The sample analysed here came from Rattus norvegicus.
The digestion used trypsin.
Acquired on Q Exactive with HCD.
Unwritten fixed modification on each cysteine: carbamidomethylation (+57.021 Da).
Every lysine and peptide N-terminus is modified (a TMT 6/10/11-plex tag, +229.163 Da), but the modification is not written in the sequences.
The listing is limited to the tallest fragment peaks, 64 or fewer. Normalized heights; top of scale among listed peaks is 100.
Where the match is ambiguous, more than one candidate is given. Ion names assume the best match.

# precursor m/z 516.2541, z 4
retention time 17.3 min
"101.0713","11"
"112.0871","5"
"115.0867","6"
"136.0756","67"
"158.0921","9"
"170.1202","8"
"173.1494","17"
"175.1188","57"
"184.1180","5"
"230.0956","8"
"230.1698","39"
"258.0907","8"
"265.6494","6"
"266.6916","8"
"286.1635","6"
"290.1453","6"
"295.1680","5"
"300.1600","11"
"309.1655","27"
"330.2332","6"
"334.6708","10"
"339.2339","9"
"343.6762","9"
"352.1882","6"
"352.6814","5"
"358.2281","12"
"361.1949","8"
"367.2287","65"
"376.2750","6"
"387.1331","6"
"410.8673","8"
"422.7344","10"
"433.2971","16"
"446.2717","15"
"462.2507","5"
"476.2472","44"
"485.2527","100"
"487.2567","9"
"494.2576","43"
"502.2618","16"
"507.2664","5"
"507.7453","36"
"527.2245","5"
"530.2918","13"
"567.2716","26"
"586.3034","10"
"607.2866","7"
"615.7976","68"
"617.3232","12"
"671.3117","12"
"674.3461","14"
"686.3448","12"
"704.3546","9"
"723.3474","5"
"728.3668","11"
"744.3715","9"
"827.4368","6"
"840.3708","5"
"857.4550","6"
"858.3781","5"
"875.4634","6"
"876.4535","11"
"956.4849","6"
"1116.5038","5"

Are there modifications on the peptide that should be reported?
No reportable modification.

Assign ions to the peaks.
175.12: y1
502.26: y4
422.73: y7(2+)
487.26: y8(2+)
567.27: y9(2+)
615.80: y10(2+)
410.87: y10(3+)
723.35: y12(2+)
367.23: b1
184.12: b1(2+)
530.29: b2
265.65: b2(2+)
617.32: b3
309.17: b3(2+)
704.35: b4
352.68: b4(2+)
158.09: y1-17
728.37: y6-17
827.44: y7-17
956.48: y8-17
1116.50: y9-17
607.29: y10-17(2+)
671.31: y11-17(2+)
300.16: b3-18(2+)
686.34: b4-18
343.68: b4-18(2+)
339.23: a1
230.10: int PC-28
258.09: int PC
387.13: int PCE
101.07: imm(Q)
112.09: imm(R-17)
136.08: imm(Y)
230.17: whole tag

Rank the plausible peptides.
HYSSQPCEVSRPTER (prob. 0.99)

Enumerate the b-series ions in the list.
b1, b2, b3 and b4.